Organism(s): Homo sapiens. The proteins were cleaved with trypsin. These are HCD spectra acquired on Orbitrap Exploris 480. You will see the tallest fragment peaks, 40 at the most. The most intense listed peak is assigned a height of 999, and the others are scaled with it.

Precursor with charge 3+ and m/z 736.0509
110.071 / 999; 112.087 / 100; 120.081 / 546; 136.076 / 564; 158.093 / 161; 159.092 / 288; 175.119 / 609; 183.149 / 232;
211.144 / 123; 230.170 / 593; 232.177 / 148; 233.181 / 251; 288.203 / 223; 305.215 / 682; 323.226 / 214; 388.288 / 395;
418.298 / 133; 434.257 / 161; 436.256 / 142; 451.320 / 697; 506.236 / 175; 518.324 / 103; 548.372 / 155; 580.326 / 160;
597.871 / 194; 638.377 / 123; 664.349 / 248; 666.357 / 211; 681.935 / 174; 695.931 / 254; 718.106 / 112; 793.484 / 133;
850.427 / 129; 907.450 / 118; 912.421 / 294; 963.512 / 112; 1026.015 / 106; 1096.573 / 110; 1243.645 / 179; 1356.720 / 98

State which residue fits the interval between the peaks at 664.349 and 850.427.
Between the peaks lies a gap of 186.078, matching tryptophan (W), for which the residue mass is 186.079.

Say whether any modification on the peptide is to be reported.
Yes. Reportable: a TMTpro tag on the N-terminus and a TMTpro tag on K13.

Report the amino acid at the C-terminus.
Residue: lysine (K).

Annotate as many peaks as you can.
451.320 (y1); 305.215 (whole tag); 120.081 (immonium F); 159.092 (immonium W); 664.349 (b3); 1243.645 (y8); 434.257 (b1); 793.484 (y4); 850.427 (b4); 963.512 (b5); 1096.573 (y7); 112.087 (immonium R-NH3); 1356.720 (y9)

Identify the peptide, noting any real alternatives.
[+304.2071]-ETEWLFGMDEGRK[+304.2071] (0.99)

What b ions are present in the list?
b1, b3, b4 and b5.

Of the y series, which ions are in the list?
y1, y4, y7, y8 and y9.

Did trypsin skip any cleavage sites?
After R12; 1 in total.

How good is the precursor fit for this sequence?
The error is -3.5 ppm, given a calculated m/z of 736.0535.